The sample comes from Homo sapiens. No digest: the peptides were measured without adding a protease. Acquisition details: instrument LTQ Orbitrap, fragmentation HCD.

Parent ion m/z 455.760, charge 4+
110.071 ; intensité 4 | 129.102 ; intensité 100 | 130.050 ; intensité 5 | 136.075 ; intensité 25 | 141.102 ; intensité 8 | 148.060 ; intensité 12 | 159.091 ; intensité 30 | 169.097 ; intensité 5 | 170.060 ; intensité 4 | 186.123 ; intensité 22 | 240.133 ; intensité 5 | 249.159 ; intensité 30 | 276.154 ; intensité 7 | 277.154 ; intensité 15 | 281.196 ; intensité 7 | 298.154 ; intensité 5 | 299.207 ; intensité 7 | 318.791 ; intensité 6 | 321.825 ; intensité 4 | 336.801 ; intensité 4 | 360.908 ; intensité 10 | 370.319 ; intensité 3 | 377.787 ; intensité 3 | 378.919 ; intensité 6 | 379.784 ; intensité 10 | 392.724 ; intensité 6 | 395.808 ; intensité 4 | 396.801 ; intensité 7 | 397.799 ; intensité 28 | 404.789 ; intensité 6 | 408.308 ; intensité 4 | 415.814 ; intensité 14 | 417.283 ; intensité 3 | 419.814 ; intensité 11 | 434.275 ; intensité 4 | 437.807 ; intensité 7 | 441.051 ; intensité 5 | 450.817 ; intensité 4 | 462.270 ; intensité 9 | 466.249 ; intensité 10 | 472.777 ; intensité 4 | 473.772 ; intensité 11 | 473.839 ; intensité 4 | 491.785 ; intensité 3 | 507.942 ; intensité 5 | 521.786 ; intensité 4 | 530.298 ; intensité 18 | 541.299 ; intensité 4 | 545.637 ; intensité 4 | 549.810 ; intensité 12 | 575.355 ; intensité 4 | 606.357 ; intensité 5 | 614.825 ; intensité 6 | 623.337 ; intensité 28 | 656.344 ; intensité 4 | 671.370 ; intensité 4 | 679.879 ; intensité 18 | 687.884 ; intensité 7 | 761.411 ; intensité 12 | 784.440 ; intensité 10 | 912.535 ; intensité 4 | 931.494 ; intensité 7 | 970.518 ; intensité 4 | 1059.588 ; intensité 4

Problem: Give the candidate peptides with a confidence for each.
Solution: {"GKIYIWKGRKANEKE": 0.99}

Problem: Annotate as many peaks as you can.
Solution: y1-H2O 130.05, immonium Y 136.08, b3-H2O^2 141.10, y1 148.06, immonium W 159.09, b2-NH3 169.10, b2 186.12, IY-CO internal 249.16, y2 276.15, IY internal 277.15, b3-H2O 281.20, b3 299.21, a4 434.28, b4 462.27, y8^2 466.25, y12^3 507.94, y9-NH3^2 521.79, y9^2 530.30, y13^3 545.64, b5 575.36, y10-NH3^2 614.83, y10^2 623.34, y11-NH3^2 671.37, y11^2 679.88, y12^2 761.41, y8 931.49, y9 1059.59

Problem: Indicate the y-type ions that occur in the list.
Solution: y1, y2, y8, y9, y10, y11, y12 and y13.

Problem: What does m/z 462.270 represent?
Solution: That's b4 at m/z 462.270, in other words the first 4 residues (GKIY), charge 1+.